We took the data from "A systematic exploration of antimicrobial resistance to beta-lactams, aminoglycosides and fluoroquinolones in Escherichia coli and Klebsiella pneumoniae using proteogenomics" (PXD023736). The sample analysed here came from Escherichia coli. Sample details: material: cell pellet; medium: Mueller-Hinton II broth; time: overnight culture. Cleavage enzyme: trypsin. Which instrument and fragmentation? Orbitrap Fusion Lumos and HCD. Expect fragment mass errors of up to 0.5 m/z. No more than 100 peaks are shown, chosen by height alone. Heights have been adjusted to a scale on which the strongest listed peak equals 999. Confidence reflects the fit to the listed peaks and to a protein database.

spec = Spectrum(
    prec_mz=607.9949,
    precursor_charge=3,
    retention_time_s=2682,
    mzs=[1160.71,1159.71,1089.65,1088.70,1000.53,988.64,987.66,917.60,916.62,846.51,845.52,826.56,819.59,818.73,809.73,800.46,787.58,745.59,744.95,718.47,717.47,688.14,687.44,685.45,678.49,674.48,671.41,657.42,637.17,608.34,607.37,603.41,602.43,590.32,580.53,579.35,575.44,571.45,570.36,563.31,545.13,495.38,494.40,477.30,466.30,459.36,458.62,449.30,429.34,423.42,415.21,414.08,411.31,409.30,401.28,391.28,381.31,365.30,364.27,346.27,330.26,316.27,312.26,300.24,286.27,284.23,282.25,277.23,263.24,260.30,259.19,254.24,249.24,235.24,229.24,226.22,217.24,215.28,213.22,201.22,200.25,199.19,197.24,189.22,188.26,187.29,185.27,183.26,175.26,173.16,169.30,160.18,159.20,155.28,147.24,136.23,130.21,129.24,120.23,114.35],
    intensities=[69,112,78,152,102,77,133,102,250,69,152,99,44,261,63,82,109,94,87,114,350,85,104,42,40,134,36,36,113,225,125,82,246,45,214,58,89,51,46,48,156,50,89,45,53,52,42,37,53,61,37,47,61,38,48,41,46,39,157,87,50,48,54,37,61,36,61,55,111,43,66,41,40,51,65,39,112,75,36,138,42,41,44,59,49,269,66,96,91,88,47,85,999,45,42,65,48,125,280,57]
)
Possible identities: {"SVFDTLATAAKN[Deamidated]GTAVVR": "probable, 95%"}
Modified residues: deamidation on N12; Elemental formula: C79H132N22O27; Error: -0.2 ppm; Matched intensity: 50%; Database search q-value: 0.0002; From protein: asparaginase (ansB, A0A9Q6ZPE1); Taxon: Escherichia coli; Neutral mass: 1820.963 Da; Order not shown by the fragments: S1-V2, G13-V17
Assigned peaks:
| m/z | ion |
|---|---|
| 120.23 | immonium F |
| 159.20 | a2 |
| 175.26 | y1 |
| 187.29 | y3 2+ or b2 |
| 316.27 | b3-H2O |
| 449.30 | b4 |
| 494.40 | y10 2+ |
| 545.13 | y11 2+ |
| 580.53 | y12 2+ |
| 602.43 | y6 |
| 603.41 | y6 iso1 |
| 637.17 | y13 2+ |
| 687.44 | y14 2+ |
| 717.47 | y7 |
| 718.47 | y7 iso1 |
| 744.95 | y15 2+ |
| 818.73 | y16 2+ |
| 845.52 | y8 |
| 846.51 | y8 iso1 |
| 916.62 | y9 |
| 917.60 | y9 iso1 |
| 987.66 | y10 |
| 988.64 | y10 iso1 |
| 1088.70 | y11 |
| 1089.65 | y11 iso1 |
| 1159.71 | y12 |
| 1160.71 | y12 iso1 |